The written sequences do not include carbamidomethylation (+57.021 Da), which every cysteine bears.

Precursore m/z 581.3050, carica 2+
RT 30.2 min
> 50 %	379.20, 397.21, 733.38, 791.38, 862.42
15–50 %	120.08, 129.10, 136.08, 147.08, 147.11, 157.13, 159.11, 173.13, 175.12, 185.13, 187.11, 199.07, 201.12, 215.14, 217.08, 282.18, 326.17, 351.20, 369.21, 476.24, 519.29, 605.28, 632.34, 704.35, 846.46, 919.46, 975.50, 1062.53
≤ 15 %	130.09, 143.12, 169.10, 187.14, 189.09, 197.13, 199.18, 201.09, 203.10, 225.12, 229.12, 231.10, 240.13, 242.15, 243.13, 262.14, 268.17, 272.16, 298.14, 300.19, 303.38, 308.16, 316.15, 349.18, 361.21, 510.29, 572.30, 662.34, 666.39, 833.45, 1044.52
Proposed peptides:
1. VSLASVEDVDK	99%
PTMs: none
Matched intensity: 53%
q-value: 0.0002
Ions assigned: 147.11 = y1 | 262.14 = y2 | 361.21 = y3 | 476.24 = y4 | 605.28 = y5 | 704.35 = y6 | 791.38 = y7 | 862.42 = y8 | 975.50 = y9 | 1062.53 = y10 | 187.11 = b2 | 300.19 = b3 | 129.10 = y1-H2O | 130.09 = y1-NH3 | 1044.52 = y10-H2O | 169.10 = b2-H2O | 282.18 = b3-H2O | 159.11 = a2 | 572.30 = precursor-H2O^2+ | 157.13 = int LA-CO | 173.13 = int SL-CO | 185.13 = int LA | 201.12 = int SL | 229.12 = int VE | 272.16 = int SLA | 298.14 = int SVE-H2O | 316.15 = int SVE

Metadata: Digestion enzyme: trypsin. Peptides were fragmented with HCD.